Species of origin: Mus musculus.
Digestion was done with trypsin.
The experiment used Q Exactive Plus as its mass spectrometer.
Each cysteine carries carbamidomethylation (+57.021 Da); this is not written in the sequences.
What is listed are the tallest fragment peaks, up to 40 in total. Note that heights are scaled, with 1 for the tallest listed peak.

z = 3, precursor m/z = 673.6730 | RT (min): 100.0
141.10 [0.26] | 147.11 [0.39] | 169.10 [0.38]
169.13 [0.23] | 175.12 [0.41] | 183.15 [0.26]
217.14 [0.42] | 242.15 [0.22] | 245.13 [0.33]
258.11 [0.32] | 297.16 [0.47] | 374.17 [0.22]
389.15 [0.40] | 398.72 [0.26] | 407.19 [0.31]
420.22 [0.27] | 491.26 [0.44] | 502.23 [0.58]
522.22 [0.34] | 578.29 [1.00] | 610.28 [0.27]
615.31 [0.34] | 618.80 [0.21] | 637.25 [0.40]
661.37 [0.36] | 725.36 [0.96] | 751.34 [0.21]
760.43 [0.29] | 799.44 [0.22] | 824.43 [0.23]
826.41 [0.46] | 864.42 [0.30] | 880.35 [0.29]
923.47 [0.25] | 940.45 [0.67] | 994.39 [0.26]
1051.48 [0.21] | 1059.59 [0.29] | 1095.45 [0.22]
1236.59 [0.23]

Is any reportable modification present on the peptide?
Modifications to report: none.

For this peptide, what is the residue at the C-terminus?
R, that is, arginine.

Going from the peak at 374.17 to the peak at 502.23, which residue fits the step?
It works out to 128.06, which fits glutamine (Q) (residue mass 128.06).

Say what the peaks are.
141.10 int. PA-CO
169.10 int. PA
175.12 y1
217.14 a2
242.15 int. QI
245.13 b2
258.11 int. EQ
297.16 int. PAQ
374.17 b3
389.15 int. MEQ
407.19 int. TFSA
420.22 y4
491.26 y5
502.23 b4
578.29 y6
610.28 y12-NH3^2
615.31 b5
618.80 y12^2
725.36 y7
826.41 y8
940.45 y9
1051.48 y10-NH3
1236.59 y12

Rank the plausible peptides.
IMEQIPAPAQNTFSASSAR - 99%

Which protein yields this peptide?
Protein phosphatase 1 regulatory subunit 12B (Ppp1r12b, Q8BG95), residues 399 to 417.

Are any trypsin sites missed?
The peptide contains none.

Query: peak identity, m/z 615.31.
The signal at m/z 615.31 is annotated b5: the first 5 residues (IMEQI), charge 1+.

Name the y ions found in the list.
y1, y4, y5, y6, y7, y8, y9 and y12.